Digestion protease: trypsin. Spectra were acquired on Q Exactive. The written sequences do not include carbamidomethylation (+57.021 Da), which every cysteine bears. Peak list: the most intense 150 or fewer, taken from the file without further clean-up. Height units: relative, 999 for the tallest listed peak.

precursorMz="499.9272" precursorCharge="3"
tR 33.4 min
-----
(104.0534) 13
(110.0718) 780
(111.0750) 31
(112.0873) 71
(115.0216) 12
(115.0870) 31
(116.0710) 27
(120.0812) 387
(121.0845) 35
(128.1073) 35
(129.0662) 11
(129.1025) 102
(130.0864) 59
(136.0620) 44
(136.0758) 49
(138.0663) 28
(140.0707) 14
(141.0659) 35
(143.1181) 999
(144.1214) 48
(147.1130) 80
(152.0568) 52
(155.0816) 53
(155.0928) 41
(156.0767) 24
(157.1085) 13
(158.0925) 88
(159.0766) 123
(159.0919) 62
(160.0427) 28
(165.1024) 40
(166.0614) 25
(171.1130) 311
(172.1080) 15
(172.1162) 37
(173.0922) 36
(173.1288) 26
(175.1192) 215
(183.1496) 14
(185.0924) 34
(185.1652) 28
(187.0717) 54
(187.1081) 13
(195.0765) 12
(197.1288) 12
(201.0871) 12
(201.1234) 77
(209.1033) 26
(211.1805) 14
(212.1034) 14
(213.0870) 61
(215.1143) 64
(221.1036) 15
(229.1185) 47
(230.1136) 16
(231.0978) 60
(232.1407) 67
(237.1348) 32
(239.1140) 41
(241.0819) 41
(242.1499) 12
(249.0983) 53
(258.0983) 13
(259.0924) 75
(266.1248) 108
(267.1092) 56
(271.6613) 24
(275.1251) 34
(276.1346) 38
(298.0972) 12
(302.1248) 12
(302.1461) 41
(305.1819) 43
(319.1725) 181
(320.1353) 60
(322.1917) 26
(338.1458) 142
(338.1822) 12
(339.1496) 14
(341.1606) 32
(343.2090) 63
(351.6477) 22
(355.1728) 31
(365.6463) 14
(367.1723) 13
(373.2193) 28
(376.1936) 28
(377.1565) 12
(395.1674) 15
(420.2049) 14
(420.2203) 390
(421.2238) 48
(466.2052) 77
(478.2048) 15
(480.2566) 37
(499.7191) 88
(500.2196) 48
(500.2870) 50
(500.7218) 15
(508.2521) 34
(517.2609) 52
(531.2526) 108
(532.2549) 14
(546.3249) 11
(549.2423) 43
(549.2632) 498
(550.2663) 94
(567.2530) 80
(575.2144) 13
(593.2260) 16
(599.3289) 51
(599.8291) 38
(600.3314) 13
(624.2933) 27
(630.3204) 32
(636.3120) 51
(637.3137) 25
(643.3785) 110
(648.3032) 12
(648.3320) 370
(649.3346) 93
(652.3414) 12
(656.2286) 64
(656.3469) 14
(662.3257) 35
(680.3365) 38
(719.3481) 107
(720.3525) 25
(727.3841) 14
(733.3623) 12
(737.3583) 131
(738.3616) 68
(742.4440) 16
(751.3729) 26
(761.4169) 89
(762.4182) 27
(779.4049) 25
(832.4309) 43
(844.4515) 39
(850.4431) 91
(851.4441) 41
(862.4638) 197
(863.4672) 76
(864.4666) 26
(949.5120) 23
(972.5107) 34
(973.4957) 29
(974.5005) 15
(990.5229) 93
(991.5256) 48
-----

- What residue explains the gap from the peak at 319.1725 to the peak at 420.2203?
  Subtraction gives 101.0478, which matches the residue mass of threonine (T) (101.0477).

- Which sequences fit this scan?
  AVAEHQTLVETSGR, confident

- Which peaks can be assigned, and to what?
  110.0718	imm(H)
111.0750	imm(H)+i
112.0873	imm(R-NH3)
143.1181	a2
144.1214	a2+i
157.1085	y1-H2O
158.0925	y1-NH3
171.1130	b2
172.1162	b2+i
173.0922	int. AE-CO
175.1192	y1
201.0871	int. AE
201.1234	int. VE-CO
212.1034	int. QT-H2O
213.0870	int. ET-H2O
215.1143	y2-NH3
229.1185	int. VE
230.1136	int. QT
231.0978	int. ET
232.1407	y2
239.1140	int. EH-CO
242.1499	b3
249.0983	int. EH-H2O
266.1248	int. HQ
267.1092	int. EH
302.1461	y3-NH3
319.1725	y3
320.1353	int. AEH-H2O
338.1458	int. AEH
339.1496	int. AEH+i
367.1723	int. HQT
377.1565	int. EHQ-H2O
395.1674	int. EHQ
420.2203	y4
421.2238	y4+i
466.2052	int. AEHQ
480.2566	a5
508.2521	b5
531.2526	y5-H2O
532.2549	y5-H2O+i
549.2632	y5
550.2663	y5+i
630.3204	y6-H2O
636.3120	b6
637.3137	b6+i
648.3320	y6
649.3346	y6+i
662.3257	b13^2
719.3481	b7-H2O
720.3525	b7-H2O+i
737.3583	b7
738.3616	b7+i
761.4169	y7
762.4182	y7+i
832.4309	b8-H2O
844.4515	y8-H2O
850.4431	b8
851.4441	b8+i
862.4638	y8
863.4672	y8+i
864.4666	y8+2i
949.5120	b9
972.5107	y9-H2O
973.4957	y9-NH3
974.5005	y9-NH3+i
990.5229	y9
991.5256	y9+i

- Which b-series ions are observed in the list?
  b2, b3, b5, b6, b7, b8, b9 and b13.

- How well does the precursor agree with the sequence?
  Calculated m/z 499.9267 implies an error of +1.0 ppm.